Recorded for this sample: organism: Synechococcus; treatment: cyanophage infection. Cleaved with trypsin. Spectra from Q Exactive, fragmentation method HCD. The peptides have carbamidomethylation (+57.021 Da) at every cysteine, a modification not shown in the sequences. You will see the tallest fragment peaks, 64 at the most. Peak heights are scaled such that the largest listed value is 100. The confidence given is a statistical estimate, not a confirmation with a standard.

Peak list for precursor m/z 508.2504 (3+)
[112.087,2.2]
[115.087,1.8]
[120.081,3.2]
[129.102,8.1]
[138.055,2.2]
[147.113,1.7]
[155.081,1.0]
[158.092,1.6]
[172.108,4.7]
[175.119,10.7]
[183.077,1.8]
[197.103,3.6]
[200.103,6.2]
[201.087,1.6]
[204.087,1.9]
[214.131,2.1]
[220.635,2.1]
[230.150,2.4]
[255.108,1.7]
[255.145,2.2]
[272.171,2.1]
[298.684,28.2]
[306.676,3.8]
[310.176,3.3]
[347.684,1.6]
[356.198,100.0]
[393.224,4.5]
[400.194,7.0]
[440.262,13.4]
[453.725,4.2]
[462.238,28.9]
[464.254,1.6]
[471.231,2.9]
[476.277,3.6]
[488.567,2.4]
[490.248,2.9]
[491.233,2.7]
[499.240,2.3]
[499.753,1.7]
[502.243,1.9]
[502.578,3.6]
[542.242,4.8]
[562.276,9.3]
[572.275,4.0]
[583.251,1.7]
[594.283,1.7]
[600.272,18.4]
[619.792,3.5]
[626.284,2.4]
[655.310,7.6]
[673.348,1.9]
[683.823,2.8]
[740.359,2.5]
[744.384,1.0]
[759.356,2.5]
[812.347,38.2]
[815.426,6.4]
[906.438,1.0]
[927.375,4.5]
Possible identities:
1) GRADAEPDDRPAPR [99%]
Modifications: none
Formula: C61H99N23O23
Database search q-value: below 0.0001
Neutral mass: 1521.729 Da
Residues the ladder does not order: G1-R2, P7-D8
Peak identities:
356.20 y6²⁺
812.35 b8
462.24 y8²⁺
298.68 y5²⁺
600.27 b6
440.26 y4
175.12 y1
562.28 y10²⁺
655.31 y12²⁺
400.19 b4
542.24 b10²⁺
172.11 y3²⁺
927.38 b9
453.73 y8-NH3²⁺
572.28 a6
197.10 b2-NH3
502.58 parent-NH3³⁺
619.79 y11²⁺
471.23 b5
626.28 b12²⁺
112.09 immonium R-NH3
255.15 y2-NH3
214.13 b2
220.64 y4²⁺
272.17 y2
502.24 parent-H2O³⁺
183.08 int(AE-H2O)
583.25 b6-NH3
347.68 y6-NH3²⁺
158.09 y1-NH3
201.09 int(AE)
906.44 y8-NH3